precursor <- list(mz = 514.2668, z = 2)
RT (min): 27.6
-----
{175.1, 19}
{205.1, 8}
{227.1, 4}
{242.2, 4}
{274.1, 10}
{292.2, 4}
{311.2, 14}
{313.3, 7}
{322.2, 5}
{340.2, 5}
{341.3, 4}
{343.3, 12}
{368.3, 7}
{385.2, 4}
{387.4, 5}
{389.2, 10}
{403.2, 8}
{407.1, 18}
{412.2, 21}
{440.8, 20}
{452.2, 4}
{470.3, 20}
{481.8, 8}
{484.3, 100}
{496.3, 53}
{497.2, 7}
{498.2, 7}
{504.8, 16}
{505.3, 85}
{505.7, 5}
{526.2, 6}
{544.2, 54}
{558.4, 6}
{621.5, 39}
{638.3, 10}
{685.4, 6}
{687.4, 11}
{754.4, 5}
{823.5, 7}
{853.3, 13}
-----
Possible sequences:
#1 FGSDHPIVR (99%)
Molecular formula: C46H70N14O13
Theoretical neutral mass: 1026.5247 Da
Error: -5.5 ppm
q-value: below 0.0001
Protein match: 4-hydroxy-3-methylbut-2-en-1-yl diphosphate synthase (ferredoxin), chloroplastic (AB1Y20_000361, A0AB34K8B9)
Neutral mass: 1026.519 Da
Stretches of unproven order: none
Matched peaks:
-----
{175.1, 19} (y1)
{205.1, 8} (b2)
{227.1, 4} (unknown)
{242.2, 4} (unknown)
{274.1, 10} (y2 or b3-H2O)
{292.2, 4} (b3)
{311.2, 14} (y5^2)
{313.3, 7} (unknown)
{322.2, 5} (unknown)
{340.2, 5} (unknown)
{341.3, 4} (unknown)
{343.3, 12} (unknown)
{368.3, 7} (unknown)
{385.2, 4} (unknown)
{387.4, 5} (y3)
{389.2, 10} (b4-H2O)
{403.2, 8} (y7-H2O^2)
{407.1, 18} (b4)
{412.2, 21} (y7^2)
{440.8, 20} (y8^2)
{452.2, 4} (unknown)
{470.3, 20} (unknown)
{481.8, 8} (unknown)
{484.3, 100} (y4)
{496.3, 53} (unknown)
{497.2, 7} (unknown)
{498.2, 7} (unknown)
{504.8, 16} (unknown)
{505.3, 85} (prec-H2O^2)
{505.7, 5} (unknown)
{526.2, 6} (b5-H2O)
{544.2, 54} (b5)
{558.4, 6} (unknown)
{621.5, 39} (y5)
{638.3, 10} (unknown)
{685.4, 6} (unknown)
{687.4, 11} (unknown)
{754.4, 5} (b7)
{823.5, 7} (y7)
{853.3, 13} (b8)
-----

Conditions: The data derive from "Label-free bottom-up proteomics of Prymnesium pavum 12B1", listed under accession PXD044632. organism=Prymnesium parvum. The peptides come from proteins digested with trypsin. Instrument: Orbitrap Fusion; fragmentation: CID. MS2 resolution: low (0.5 m/z tolerance).